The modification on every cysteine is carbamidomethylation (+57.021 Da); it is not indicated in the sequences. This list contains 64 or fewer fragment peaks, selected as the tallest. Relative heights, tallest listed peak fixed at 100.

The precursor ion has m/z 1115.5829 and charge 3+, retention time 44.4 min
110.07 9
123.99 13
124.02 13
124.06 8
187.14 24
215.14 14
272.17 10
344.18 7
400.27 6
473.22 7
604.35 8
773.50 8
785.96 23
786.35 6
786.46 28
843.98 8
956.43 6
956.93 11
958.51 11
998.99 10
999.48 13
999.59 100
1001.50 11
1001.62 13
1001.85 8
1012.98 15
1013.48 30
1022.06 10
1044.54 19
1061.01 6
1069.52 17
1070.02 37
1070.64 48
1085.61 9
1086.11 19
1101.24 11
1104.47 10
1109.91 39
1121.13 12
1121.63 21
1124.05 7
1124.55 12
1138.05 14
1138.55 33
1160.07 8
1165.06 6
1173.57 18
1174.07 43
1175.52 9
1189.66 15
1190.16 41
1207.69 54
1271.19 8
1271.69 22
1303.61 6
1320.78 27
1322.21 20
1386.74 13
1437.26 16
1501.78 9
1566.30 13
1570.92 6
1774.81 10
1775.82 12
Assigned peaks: imm H (110.07) | a2 (187.14) | b2 (215.14) | y2 (272.17) | b3 (344.18) | y3 (400.27) | b4 (473.22) | y10²⁺ (604.35) | y6 (773.50) | y13²⁺ (785.96) | b7-H2O (786.35) | y13²⁺ M+1 (786.46) | b16²⁺ (956.43) | b16²⁺ M+1 (956.93) | y8 (999.59) | b17²⁺ (1012.98) | b17²⁺ M+1 (1013.48) | b18-NH3²⁺ (1061.01) | b18²⁺ (1069.52) | b18²⁺ M+1 (1070.02) | y9 (1070.64) | y18²⁺ (1085.61) | y18²⁺ M+1 (1086.11) | y19²⁺ (1121.13) | y19²⁺ M+1 (1121.63) | b19²⁺ (1138.05) | b19²⁺ M+1 (1138.55) | b20-NH3²⁺ (1165.06) | b20²⁺ (1173.57) | b20²⁺ M+1 (1174.07) | b10 (1175.52) | y20²⁺ (1189.66) | y20²⁺ M+1 (1190.16) | y10 (1207.69) | y21²⁺ (1271.19) | y21²⁺ M+1 (1271.69) | b11 (1303.61) | y11 (1320.78) | y13 (1570.92) | b15 (1774.81) | b15 M+1 (1775.82)
Proposed sequence: TLEETETYHAKLNEDHLLHAPEFIIKPR
Confidence: 99%
PTMs: none
Elemental formula: C151H234N40O46
Calculated mass: 3343.7201 Da
Species: Homo sapiens
Precursor neutral mass: 3343.727 Da
Order taken from the database: T1-L2, T5-T7, L12-D15, P21-E22, F23-I25, P27-R28

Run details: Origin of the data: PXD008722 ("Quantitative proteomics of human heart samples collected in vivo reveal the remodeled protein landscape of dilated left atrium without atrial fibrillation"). The sample material stems from Homo sapiens. Experimental condition: material: right atrium biopsy; clinical group: mitral valve regurgitation; fraction: 9. Proteolysis was carried out with trypsin. Instrument and fragmentation method: Q Exactive, HCD.